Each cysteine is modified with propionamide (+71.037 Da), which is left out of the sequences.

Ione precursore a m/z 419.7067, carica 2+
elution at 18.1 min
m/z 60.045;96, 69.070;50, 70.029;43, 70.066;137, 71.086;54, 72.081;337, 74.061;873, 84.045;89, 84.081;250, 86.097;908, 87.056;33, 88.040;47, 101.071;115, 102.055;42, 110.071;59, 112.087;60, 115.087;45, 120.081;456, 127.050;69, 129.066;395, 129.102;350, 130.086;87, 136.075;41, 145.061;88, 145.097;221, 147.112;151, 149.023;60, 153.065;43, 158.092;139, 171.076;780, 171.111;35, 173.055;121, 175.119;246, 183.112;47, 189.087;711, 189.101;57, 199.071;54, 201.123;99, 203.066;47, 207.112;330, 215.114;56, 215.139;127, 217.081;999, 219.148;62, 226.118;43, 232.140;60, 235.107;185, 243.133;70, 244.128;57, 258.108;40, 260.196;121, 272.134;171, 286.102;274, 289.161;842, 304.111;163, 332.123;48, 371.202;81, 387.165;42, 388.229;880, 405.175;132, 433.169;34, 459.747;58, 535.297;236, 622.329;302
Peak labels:
175.119	y1 +R
232.140	y2 +G
289.161	y3 +G
388.229	y4 +V
535.297	y5 +F
622.329	y6 +S
217.081	b2 +TD
304.111	b3 +S
158.092	y1-NH3
215.114	y2-NH3
272.134	y3-NH3
371.202	y4-NH3
199.071	b2-H2O
286.102	b3-H2O
433.169	b4-H2O
74.061	a1
189.087	a2
203.066	int(DS)
207.112	int(SF-CO)
235.107	int(SF)
60.045	immonium S
72.081	immonium V
88.040	immonium D
112.087	immonium R-NH3
120.081	immonium F
Rank 1: TDSFVGGR
Estimated probability: 99%
PTMs: none; Formula: C35H55N11O13; Theoretical neutral mass: 837.3981 Da; Mass error: +0.9 ppm; Matched intensity: 59%; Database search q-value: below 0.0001; Protein: Succinate-semialdehyde dehydrogenase, mitochondrial (ALDH5A1, P51649); Observed mass: 837.399 Da; Residues whose order the peaks leave open: T1-D2

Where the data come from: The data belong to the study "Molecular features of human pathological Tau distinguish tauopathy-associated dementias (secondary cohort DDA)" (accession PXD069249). The material is from Homo sapiens. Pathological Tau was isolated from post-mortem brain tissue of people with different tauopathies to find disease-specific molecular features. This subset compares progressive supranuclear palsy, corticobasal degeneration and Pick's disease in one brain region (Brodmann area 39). Brain homogenised, sarkosyl-insoluble fraction isolated, FASP digestion with trypsin, C18 desalting; nanoLC (120 min gradient, C18) on Q Exactive, label-free DDA with HCD. Protease for the digest: trypsin. The fragmentation method was HCD, and the measurements were made on Q Exactive HF.